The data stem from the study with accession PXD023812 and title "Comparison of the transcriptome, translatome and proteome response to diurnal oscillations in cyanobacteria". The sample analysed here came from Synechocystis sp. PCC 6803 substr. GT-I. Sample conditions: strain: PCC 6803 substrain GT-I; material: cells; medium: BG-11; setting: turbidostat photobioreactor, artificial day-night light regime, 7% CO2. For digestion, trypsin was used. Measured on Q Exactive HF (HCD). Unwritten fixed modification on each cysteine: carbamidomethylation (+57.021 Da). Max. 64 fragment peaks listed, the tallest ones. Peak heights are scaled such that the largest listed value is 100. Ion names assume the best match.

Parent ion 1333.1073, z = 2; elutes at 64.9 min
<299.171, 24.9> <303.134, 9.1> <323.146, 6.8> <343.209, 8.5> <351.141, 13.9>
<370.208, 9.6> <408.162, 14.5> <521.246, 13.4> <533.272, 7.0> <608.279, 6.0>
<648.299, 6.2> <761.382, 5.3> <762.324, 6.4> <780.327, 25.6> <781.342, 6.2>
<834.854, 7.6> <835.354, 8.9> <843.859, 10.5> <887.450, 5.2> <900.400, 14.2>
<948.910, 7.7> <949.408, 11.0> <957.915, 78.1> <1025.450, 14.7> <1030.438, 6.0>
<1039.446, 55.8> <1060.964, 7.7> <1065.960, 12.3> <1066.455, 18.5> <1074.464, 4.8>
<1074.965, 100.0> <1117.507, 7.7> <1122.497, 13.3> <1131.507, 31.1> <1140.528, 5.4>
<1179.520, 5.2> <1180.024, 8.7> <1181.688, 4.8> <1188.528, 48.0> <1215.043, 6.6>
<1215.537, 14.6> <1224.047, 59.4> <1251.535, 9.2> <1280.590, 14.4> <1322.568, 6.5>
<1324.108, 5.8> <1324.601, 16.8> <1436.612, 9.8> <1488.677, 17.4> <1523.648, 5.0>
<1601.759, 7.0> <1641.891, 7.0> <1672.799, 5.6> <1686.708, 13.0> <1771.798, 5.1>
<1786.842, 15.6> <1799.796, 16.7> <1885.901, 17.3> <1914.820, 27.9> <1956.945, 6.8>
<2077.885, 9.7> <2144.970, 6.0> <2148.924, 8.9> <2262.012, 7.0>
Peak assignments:
* 1885.90 = y17
* 2144.97 = y20
* 351.14 = b3
* 408.16 = b4
* 521.25 = b5
* 608.28 = b6
* 780.33 = b8
* 1122.50 = b11
* 1251.54 = b12
* 1322.57 = b13
* 1436.61 = b14
* 1523.65 = b15
* 762.32 = b15^2+
* 1686.71 = b16
* 843.86 = b16^2+
* 1799.80 = b17
* 900.40 = b17^2+
* 1914.82 = b18
* 957.92 = b18^2+
* 2077.89 = b19
* 1039.45 = b19^2+
* 2148.92 = b20
* 1074.97 = b20^2+
* 2262.01 = b21
* 1131.51 = b21^2+
* 1188.53 = b22^2+
* 1224.05 = b23^2+
* 1280.59 = b24^2+
* 834.85 = b16-H2O^2+
* 948.91 = b18-H2O^2+
* 949.41 = b18-NH3^2+
* 1030.44 = b19-H2O^2+
* 1065.96 = b20-H2O^2+
* 1066.46 = b20-NH3^2+
* 1179.52 = b22-H2O^2+
* 1180.02 = b22-NH3^2+
* 1215.04 = b23-H2O^2+
* 1215.54 = b23-NH3^2+
* 323.15 = a3
* 1771.80 = a17
* 1324.11 = precursor-H2O^2+
* 1324.60 = precursor-NH3^2+
* 299.17 = int AIN
* 370.21 = int AINA
* 835.35 = b16-H2O^2+ 13C
What it could be:
1. (fo)-ANHGLSGDARDEANSYLDYAINALS	80%
2. another sequence or form	20%